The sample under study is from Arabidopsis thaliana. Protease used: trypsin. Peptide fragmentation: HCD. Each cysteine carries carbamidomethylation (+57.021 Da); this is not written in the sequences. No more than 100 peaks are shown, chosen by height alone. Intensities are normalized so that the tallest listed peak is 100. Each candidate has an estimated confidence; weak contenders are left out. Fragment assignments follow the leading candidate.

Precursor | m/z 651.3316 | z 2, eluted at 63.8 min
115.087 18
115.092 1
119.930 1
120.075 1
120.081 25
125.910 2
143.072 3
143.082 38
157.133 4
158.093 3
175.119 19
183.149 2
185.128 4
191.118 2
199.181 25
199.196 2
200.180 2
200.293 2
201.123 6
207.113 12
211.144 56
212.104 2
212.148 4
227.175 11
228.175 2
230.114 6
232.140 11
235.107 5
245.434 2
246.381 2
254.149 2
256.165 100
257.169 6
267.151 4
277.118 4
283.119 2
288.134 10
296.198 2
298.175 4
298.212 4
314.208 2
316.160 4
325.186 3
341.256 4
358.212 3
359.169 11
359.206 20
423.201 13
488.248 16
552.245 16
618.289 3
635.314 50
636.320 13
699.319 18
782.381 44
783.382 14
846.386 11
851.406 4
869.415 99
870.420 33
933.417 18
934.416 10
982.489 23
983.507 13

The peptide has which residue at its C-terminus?
Arginine (R)

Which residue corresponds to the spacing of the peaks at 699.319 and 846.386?
A gap of 147.067 fits phenylalanine (F), residue mass 147.068.

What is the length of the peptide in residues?
11 amino acid residues.

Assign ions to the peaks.
y1 175.12; y3 423.20; y4 552.25; y5 699.32; y6 846.39; y7 933.42; b2 143.08; b3 256.17; y1-NH3 158.09; y3-CH4SO 359.21; y4-CH4SO 488.25; y5-CH4SO 635.31; y6-CH4SO 782.38; y7-CH4SO 869.42; a2 115.09; a3 228.18; LLS-H2O internal 296.20; ALL internal 298.21; LLS internal 314.21; imm(F) 120.08; b3 isotope 257.17; y5-CH4SO isotope 636.32; y6-CH4SO isotope 783.38; y7-CH4SO isotope 870.42; y7 isotope 934.42

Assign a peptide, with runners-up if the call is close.
AALLSFFETM[Oxidation]R
Conf.: very strong, 99%

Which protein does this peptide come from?
11-beta-hydroxysteroid dehydrogenase 1A (HSD1, P0DKC5), residues 202 to 212 (not unique: other genes encoding it, 1).

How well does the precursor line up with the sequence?
The calculated value is m/z 651.3316, and the resulting error is +0.1 ppm.